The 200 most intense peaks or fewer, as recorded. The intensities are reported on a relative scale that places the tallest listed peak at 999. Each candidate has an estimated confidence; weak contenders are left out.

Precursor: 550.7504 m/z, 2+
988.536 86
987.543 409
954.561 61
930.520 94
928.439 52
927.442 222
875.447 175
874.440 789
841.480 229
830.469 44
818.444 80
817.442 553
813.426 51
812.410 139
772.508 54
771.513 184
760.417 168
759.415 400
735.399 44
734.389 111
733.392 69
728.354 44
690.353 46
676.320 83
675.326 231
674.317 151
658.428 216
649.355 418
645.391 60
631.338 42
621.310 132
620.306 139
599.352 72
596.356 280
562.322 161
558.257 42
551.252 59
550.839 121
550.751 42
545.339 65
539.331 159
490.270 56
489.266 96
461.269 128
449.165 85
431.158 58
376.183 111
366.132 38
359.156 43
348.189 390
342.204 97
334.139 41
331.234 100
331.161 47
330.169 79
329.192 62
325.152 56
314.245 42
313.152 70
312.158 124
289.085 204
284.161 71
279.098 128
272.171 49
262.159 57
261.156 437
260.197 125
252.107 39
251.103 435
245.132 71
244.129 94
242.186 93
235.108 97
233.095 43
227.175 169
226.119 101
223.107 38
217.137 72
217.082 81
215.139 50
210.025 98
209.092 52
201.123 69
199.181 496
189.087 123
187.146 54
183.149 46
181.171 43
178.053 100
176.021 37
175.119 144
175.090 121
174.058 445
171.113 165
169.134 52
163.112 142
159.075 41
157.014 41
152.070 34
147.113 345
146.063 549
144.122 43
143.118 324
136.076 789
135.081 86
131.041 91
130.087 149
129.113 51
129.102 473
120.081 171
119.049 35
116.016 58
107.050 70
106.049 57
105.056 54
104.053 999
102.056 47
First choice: [+42.0106]-MDYSTISNK
Chance of being right: 99%
Elemental formula: C46H73N11O18S; Precursor mass error: +0.6 ppm; Bonds covered: 8 of 8; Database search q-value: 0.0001; Precursor neutral mass: 1099.486 Da; Order not shown by the fragments: none
Peak identities:
mz,ion
104.053,M immonium
136.076,Y immonium
146.063,a1+
129.102,y1-H2O+
174.058,b1+
261.156,y2+
649.355,y6+
348.189,y3+
147.113,y1+
927.442,y8+
289.085,b2+
562.322,y5+
130.087,y1-NH3+
812.410,y7+
461.269,y4+
244.129,y2-NH3+
262.159,y2+ M+1
105.056,M immonium M+1
928.439,y8+ M+1
331.161,y3-NH3+
550.751,precursor++
631.338,y6-H2O+
366.132,internal DYS

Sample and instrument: Protein cleavage by trypsin. Peptides were fragmented with HCD and the spectra were recorded on Q Exactive.